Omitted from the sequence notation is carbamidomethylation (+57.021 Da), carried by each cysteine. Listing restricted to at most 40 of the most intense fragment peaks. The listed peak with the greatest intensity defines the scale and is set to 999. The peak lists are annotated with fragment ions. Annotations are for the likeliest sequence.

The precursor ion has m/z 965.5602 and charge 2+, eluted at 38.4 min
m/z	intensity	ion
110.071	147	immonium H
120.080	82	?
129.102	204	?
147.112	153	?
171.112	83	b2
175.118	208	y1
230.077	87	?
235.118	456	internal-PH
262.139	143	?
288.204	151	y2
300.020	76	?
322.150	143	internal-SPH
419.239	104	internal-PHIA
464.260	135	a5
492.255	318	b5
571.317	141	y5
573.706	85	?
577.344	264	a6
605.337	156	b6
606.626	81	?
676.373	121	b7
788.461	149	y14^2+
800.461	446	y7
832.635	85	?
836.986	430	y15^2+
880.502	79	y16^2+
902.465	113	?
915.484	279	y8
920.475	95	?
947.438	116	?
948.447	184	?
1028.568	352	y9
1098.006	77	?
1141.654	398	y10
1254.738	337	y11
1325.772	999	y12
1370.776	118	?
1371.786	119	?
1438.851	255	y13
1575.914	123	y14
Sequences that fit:
* AVSPHIALLIDTKGPEIR (99%)
Mods: none | Chemical formula: C87H148N24O25 | Mass error: +0.6 ppm | Matched intensity: 78% | Cleavages seen: 13 of 17 | Order taken from the database: A1-V2, T12-K13, G14-E16

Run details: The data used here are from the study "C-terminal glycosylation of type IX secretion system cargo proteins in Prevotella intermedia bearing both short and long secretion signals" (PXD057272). Biological source: Prevotella intermedia ATCC 25611 = DSM 20706. Recorded for this sample: strain: ATCC 25611; medium: brain-heart infusion and tryptic soy broth with hemin, vitamin K and cysteine; time: 24 h growth. The proteins underwent trypsin digestion. The instrument used was Orbitrap Fusion Lumos.